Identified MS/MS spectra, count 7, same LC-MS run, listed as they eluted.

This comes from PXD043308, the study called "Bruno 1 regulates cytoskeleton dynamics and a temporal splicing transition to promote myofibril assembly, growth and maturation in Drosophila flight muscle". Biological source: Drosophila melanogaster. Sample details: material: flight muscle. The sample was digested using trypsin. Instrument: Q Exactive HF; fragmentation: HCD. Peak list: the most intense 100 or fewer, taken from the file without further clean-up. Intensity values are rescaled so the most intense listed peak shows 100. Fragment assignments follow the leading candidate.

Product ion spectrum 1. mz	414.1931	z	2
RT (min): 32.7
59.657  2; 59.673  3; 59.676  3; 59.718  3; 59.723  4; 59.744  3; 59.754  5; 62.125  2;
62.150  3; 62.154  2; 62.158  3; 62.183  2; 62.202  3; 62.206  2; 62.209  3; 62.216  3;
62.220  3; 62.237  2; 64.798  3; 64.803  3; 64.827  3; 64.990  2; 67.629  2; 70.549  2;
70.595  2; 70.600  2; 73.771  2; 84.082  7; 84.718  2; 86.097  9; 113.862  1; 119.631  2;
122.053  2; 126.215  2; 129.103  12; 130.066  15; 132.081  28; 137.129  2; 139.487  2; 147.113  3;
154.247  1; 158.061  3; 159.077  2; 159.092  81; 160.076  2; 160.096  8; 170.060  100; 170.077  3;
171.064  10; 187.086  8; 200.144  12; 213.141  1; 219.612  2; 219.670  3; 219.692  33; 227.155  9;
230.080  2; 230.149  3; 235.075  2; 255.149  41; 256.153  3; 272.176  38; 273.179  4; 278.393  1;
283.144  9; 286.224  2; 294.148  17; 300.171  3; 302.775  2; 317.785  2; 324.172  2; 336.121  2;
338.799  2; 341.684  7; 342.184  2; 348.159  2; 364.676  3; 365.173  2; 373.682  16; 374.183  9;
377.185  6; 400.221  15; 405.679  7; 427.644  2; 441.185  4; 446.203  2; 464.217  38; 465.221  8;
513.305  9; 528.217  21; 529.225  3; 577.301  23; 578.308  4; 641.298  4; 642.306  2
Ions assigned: 84.082 is immonium K-NH3, 129.103 is y1-H2O, 147.113 is y1, 230.149 is b2, 377.185 is b3, 400.221 is b4-CH4SO, 405.679 is prec-NH3^2, 446.203 is b4-H2O, 464.217 is b4, 465.221 is b4 iso1
Best candidate: KTM[Oxidation]SGC[Carbamidomethyl]K, 85%

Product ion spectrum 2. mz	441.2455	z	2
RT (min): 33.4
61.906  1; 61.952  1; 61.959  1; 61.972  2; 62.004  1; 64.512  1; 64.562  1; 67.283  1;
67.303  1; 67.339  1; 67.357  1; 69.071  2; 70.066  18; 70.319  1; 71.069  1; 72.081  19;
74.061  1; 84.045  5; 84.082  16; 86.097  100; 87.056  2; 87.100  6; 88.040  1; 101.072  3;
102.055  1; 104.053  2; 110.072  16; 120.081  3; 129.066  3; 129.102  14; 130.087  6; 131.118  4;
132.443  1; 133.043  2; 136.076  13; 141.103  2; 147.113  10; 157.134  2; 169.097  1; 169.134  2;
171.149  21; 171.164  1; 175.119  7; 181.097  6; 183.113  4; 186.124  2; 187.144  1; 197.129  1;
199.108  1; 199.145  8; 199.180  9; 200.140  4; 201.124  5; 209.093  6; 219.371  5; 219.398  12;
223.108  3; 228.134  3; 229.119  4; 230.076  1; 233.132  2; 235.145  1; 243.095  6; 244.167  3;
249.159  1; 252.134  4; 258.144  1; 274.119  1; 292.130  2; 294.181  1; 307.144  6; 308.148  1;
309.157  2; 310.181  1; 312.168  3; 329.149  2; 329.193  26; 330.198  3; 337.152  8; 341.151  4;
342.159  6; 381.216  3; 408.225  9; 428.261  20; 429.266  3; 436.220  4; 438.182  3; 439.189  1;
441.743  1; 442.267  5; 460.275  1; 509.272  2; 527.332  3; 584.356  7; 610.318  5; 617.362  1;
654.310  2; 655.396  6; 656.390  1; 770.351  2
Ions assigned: 70.066 is immonium P, 71.069 is immonium P iso1, 72.081 is immonium V, 84.045 is immonium E-H2O, 102.055 is a1, 175.119 is y1, 199.108 is a2, 209.093 is b2-H2O, 228.134 is int. AGV, 312.168 is y3-NH3, 329.193 is y3, 330.198 is y3 iso1, 337.152 is b4-H2O, 428.261 is y4, 429.266 is y4 iso1, 436.220 is b5-H2O, 527.332 is y5, 584.356 is y6, 655.396 is y7
Best candidate: EPAGVVPGR, 99%
Probably co-isolated: IC[Carbamidomethyl]TQSFK, 2+, precursor 442.22. Ions: 147.113 is y1, 294.181 is y2, 381.216 is y3, 509.272 is y4, 610.318 is y5, 770.351 is y6

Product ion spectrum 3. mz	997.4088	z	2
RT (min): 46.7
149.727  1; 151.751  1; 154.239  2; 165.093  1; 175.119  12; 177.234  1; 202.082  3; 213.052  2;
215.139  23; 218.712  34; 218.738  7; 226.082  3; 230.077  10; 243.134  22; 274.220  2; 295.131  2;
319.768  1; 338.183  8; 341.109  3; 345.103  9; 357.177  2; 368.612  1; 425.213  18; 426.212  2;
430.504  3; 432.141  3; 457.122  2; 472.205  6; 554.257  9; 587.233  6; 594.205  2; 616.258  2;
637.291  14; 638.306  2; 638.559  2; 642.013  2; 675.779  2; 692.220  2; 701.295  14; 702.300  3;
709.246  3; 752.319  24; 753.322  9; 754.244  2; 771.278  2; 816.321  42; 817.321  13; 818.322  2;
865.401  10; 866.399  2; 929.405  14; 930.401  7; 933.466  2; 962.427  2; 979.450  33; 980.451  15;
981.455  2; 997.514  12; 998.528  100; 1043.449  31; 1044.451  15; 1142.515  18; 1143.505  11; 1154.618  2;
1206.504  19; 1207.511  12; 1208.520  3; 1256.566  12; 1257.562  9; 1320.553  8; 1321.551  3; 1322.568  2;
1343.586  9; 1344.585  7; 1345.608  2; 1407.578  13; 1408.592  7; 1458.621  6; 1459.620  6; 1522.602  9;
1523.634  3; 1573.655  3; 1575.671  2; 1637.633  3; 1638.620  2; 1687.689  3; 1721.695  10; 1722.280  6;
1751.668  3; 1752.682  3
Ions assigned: 175.119 is y1, 202.082 is int. SN, 215.139 is a2, 230.077 is int. ND, 243.134 is b2, 338.183 is y2, 345.103 is int. NDD, 357.177 is b3, 425.213 is y3, 472.205 is b4, 554.257 is y4, 587.233 is b5, 637.291 is y5-CH4SO, 701.295 is y5, 702.300 is y5 iso1, 752.319 is y6-CH4SO, 753.322 is y6-CH4SO iso1, 771.278 is b7-NH3, 816.321 is y6, 817.321 is y6 iso1, 818.322 is y6 iso2, 865.401 is y7-CH4SO, 866.399 is y7-CH4SO iso1, 929.405 is y7, 930.401 is y7 iso1, 979.450 is y8-CH4SO, 980.451 is y8-CH4SO iso1, 981.455 is y8-CH4SO iso2, 1043.449 is y8, 1044.451 is y8 iso1, 1142.515 is y9-CH4SO, 1206.504 is y9, 1207.511 is y9 iso1, 1208.520 is y9 iso2, 1320.553 is y10, 1321.551 is y10 iso1, 1343.586 is y11-CH4SO, 1344.585 is y11-CH4SO iso1, 1407.578 is y11, 1408.592 is y11 iso1, 1458.621 is y12-CH4SO, 1459.620 is y12-CH4SO iso1, 1522.602 is y12, 1637.633 is y13, 1687.689 is y14-CH4SO, 1751.668 is y14, 1752.682 is y14 iso1
Best candidate: LENDDSNYNIDM[Oxidation]ESYR, 99%

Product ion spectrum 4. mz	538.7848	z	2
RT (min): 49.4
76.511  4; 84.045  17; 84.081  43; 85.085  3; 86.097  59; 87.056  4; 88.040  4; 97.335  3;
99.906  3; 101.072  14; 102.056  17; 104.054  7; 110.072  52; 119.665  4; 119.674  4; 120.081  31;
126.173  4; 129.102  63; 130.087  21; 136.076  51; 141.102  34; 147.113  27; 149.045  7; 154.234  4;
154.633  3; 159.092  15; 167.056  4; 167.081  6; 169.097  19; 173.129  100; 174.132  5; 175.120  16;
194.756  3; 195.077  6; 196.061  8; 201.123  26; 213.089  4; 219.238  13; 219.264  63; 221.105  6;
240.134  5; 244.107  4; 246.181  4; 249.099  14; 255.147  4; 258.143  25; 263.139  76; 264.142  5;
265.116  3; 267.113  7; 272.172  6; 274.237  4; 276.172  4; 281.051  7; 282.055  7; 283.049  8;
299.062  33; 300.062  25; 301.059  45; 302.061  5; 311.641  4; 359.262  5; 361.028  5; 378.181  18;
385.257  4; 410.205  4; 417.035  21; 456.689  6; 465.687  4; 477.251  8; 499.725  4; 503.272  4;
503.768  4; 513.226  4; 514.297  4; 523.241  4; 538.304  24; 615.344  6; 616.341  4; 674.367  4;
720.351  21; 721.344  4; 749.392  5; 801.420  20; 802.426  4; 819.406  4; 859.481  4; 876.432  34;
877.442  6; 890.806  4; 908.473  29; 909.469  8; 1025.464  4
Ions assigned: 84.081 is immonium K-NH3, 85.085 is immonium K-NH3 iso1, 129.102 is y1-H2O, 130.087 is y1-NH3, 147.113 is y1, 159.092 is immonium W, 173.129 is a2, 174.132 is a2 iso1, 201.123 is b2, 240.134 is b3-H2O, 258.143 is b3, 378.181 is y3, 410.205 is y7^2, 477.251 is y4, 720.351 is y6, 819.406 is y7, 876.432 is y8, 877.442 is y8 iso1
Best candidate: TVGVGWVC[Carbamidomethyl]AK, 90%
Probably co-isolated: EM[Oxidation]WTELPR, 2+, precursor 539.26. Ions: 175.120 is y1, 272.172 is y2, 385.257 is y3, 514.297 is y4, 615.344 is y5, 801.420 is y6

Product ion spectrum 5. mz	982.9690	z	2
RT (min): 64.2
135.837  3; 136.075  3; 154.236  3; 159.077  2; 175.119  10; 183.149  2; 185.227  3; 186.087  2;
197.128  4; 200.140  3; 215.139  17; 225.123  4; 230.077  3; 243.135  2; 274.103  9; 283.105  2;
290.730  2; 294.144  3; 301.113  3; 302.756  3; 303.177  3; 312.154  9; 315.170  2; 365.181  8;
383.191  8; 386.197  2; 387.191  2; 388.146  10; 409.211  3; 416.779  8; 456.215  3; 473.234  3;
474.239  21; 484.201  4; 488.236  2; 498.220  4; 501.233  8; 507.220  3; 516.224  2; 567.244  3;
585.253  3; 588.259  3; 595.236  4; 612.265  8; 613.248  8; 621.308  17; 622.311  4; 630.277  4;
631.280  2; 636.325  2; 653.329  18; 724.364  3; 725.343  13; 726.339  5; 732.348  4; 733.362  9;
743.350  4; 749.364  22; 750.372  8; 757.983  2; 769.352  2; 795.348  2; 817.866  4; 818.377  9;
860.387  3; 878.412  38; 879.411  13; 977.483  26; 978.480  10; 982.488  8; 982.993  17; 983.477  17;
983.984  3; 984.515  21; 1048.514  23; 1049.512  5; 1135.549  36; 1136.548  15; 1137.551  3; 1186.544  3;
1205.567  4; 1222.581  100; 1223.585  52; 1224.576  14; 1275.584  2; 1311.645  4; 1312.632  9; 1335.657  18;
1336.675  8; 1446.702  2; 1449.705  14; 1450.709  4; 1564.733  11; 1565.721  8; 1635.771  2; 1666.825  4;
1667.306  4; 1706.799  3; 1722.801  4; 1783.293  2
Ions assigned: 159.077 is int. SA, 175.119 is y1, 215.139 is a2, 225.123 is b2-H2O, 230.077 is int. DN, 243.135 is b2, 274.103 is int. SAD, 301.113 is int. ADN, 303.177 is y2, 312.154 is b3-H2O, 383.191 is b4-H2O, 388.146 is int. SADN, 474.239 is y4, 488.236 is a5, 498.220 is b5-H2O, 516.224 is b5, 612.265 is b6-H2O, 613.248 is b6-NH3, 621.308 is y5, 622.311 is y5 iso1, 630.277 is b6, 631.280 is b6 iso1, 732.348 is y6-NH3, 743.350 is b7, 749.364 is y6, 750.372 is y6 iso1, 818.377 is y15^2, 860.387 is y7-H2O, 878.412 is y7, 879.411 is y7 iso1, 977.483 is y8, 978.480 is y8 iso1, 1048.514 is y9, 1049.512 is y9 iso1, 1135.549 is y10, 1136.548 is y10 iso1, 1137.551 is y10 iso2, 1205.567 is y11-NH3, 1222.581 is y11, 1223.585 is y11 iso1, 1335.657 is y12, 1449.705 is y13, 1450.709 is y13 iso1, 1564.733 is y14, 1635.771 is y15, 1722.801 is y16
Best candidate: EISADNISSAVEQFGNQR, 99%

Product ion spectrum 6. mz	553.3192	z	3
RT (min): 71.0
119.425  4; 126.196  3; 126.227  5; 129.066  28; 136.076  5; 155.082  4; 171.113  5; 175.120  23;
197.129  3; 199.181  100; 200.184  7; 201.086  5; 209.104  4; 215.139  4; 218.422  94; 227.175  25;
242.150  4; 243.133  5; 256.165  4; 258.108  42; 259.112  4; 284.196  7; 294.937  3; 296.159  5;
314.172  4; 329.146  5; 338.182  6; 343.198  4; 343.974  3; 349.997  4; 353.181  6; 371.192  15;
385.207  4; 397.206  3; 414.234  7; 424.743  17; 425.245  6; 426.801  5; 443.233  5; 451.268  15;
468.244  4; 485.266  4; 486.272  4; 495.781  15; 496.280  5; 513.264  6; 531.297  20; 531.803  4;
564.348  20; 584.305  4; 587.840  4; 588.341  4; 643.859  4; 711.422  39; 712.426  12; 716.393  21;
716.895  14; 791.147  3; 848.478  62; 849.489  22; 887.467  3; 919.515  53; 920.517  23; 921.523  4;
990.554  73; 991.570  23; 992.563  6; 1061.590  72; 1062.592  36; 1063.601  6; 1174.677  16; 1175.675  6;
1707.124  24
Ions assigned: 129.066 is int. GA, 136.076 is immonium Y, 171.113 is int. LG, 175.120 is y1, 199.181 is a2, 200.184 is a2 iso1, 201.086 is int. AE, 209.104 is int. AH, 215.139 is int. EL-CO, 227.175 is b2, 242.150 is int. LGA, 243.133 is int. EL, 256.165 is int. LAA, 258.108 is int. GAE, 259.112 is int. GAE iso1, 284.196 is b3, 296.159 is int. AEL-H2O, 314.172 is int. AEL, 338.182 is y2, 371.192 is int. LGAE, 385.207 is int. AELA, 424.743 is y6^2, 425.245 is y6^2 iso1, 451.268 is y3, 495.781 is y8^2, 496.280 is y8^2 iso1, 531.297 is y9^2, 564.348 is y4, 587.840 is y10^2, 588.341 is y10^2 iso1, 711.422 is y5, 712.426 is y5 iso1, 716.393 is y13^2, 716.895 is y13^2 iso1, 848.478 is y6, 849.489 is y6 iso1, 919.515 is y7, 920.517 is y7 iso1, 921.523 is y7 iso2, 990.554 is y8, 1061.590 is y9, 1062.592 is y9 iso1, 1063.601 is y9 iso2, 1174.677 is y10, 1175.675 is y10 iso1
Best candidate: ILGAELAAAHFILYR, 99%

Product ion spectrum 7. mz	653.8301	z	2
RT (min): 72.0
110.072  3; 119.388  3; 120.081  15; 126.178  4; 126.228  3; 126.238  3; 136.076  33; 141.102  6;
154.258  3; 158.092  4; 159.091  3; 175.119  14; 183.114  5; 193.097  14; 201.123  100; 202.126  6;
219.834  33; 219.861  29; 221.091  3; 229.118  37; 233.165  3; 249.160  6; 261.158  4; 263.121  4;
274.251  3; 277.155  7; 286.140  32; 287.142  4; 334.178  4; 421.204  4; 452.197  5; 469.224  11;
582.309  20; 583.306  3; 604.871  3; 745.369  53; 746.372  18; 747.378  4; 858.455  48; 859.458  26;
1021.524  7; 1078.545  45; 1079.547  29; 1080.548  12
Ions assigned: 136.076 is immonium Y, 158.092 is y1-NH3, 175.119 is y1, 193.097 is int. GY-CO, 201.123 is a2, 202.126 is a2 iso1, 221.091 is int. GY, 229.118 is b2, 249.160 is int. YL-CO, 277.155 is int. YL, 286.140 is b3, 287.142 is b3 iso1, 334.178 is int. LGY, 452.197 is y3-NH3, 469.224 is y3, 582.309 is y4, 745.369 is y5, 746.372 is y5 iso1, 747.378 is y5 iso2, 858.455 is y6, 859.458 is y6 iso1, 1021.524 is y7, 1078.545 is y8, 1079.547 is y8 iso1, 1080.548 is y8 iso2
Best candidate: DLGYLYLYMR, 99%